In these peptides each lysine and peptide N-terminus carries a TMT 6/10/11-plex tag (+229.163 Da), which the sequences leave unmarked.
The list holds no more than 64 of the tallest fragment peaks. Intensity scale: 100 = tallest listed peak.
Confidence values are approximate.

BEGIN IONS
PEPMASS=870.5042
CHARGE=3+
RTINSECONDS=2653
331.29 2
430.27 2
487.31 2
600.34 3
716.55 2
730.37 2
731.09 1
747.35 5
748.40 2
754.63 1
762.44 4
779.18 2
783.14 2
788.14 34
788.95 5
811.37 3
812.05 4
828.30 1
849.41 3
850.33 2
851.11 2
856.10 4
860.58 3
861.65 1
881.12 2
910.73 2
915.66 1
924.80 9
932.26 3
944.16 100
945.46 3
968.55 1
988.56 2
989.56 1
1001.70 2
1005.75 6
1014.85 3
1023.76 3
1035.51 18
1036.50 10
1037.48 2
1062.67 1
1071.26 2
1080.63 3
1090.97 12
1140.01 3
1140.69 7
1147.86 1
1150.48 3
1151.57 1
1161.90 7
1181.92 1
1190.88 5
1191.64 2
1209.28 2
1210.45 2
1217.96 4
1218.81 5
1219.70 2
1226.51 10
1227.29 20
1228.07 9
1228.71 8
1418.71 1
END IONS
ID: TVGLFLQGGKDWSPTLYIR (prob. 0.99)
PTMs: only the fixed ones; Elemental formula: C117[13C]8H195N27[15N]2O31; Calculated monoisotopic mass: 2608.4783 Da; Error: +4.8 ppm; Share of listed intensity explained: 38%; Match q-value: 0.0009; Source protein: Glycerol-3-phosphate dehydrogenase, mitochondrial (GPD2, P43304); Protein positions: 464-482; Observed mass: 2608.491 Da; Stretches of unproven order: G3-L4, G8-K10, P14-T15, L16-Y17, I18-R19
Marked peaks:
600.34,b4
747.35,b5
748.40,b5 isotope
762.44,y6
788.14,b11 2+
811.37,y12 2+
849.41,y7
850.33,y7 isotope
860.58,b6
861.65,b6 isotope
881.12,b12 2+
924.80,b13 2+
932.26,y14 2+
988.56,b7
989.56,b7 isotope
1005.75,y15 2+
1023.76,b15 2+
1035.51,y8
1036.50,y8 isotope
1090.97,y17 2+
1140.01,y18 2+
1150.48,y9
1151.57,y9 isotope
1161.90,b17 2+
1209.28,b18-H2O 2+

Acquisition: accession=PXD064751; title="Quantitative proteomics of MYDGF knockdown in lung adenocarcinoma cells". The sample was obtained from Homo sapiens. The protease used was trypsin. Setup: Orbitrap Fusion Lumos, CID. The fragment scans are low resolution (about ±0.5 m/z).